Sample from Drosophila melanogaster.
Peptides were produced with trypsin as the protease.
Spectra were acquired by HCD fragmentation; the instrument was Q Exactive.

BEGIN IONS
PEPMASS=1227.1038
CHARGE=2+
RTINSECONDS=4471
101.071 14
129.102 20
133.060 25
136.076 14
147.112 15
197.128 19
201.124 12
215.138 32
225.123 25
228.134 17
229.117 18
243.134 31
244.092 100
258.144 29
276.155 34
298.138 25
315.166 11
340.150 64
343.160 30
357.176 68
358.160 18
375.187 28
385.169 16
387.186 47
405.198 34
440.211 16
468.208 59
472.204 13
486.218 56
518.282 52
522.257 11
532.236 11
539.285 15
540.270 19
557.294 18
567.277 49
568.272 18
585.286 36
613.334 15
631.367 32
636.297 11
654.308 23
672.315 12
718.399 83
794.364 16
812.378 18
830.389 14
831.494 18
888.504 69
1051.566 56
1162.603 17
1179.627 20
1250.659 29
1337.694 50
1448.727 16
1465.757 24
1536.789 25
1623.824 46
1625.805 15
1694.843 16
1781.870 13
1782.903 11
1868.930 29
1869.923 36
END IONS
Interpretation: ELDQVSSASAQSAQYGLSLLEEK
Confidence in the match: confident
Alternatives: n/a
Modified residues: none; Molecular formula: C104H169N27O41; Calculated mass: 2452.1969 Da; Precursor mass error: -1.6 ppm; Cleavages seen: 20 of 22; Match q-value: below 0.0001; From protein: Protein bicaudal D (BicD, P16568); Position in protein: 28-50; Taxon: Drosophila melanogaster; Measured neutral mass: 2452.193 Da; Order taken from the database: E1-L2, G16-L17
Fragment ions: {"immonium Q": 101.07, "y(1)-H2O": 129.10, "immonium Y": 136.08, "y(1)": 147.11, "internal LS": 201.12, "a(2)": 215.14, "b(2)-H2O": 225.12, "internal QV": 228.13, "internal LD": 229.12, "b(2)": 243.13, "internal DQ": 244.09, "y(2)-H2O": 258.14, "y(2)": 276.16, "internal QVS": 315.17, "b(3)-H2O": 340.15, "internal DQV": 343.16, "internal LDQ": 357.18, "b(3)": 358.16, "y(3)-H2O": 387.19, "y(3)": 405.20, "b(4)-H2O": 468.21, "b(4)": 486.22, "y(4)": 518.28, "a(5)": 557.29, "b(5)-H2O": 567.28, "b(5)": 585.29, "y(5)": 631.37, "b(6)-H2O": 654.31, "b(6)": 672.32, "y(6)": 718.40, "b(8)-H2O": 812.38, "b(8)": 830.39, "y(8)": 888.50, "y(9)": 1051.57, "y(10)": 1179.63, "y(11)": 1250.66, "y(12)": 1337.69, "y(13)-NH3": 1448.73, "y(13)": 1465.76, "y(14)": 1536.79, "y(15)": 1623.82, "y(16)": 1694.84, "y(18)": 1868.93, "y(18) isotope": 1869.92}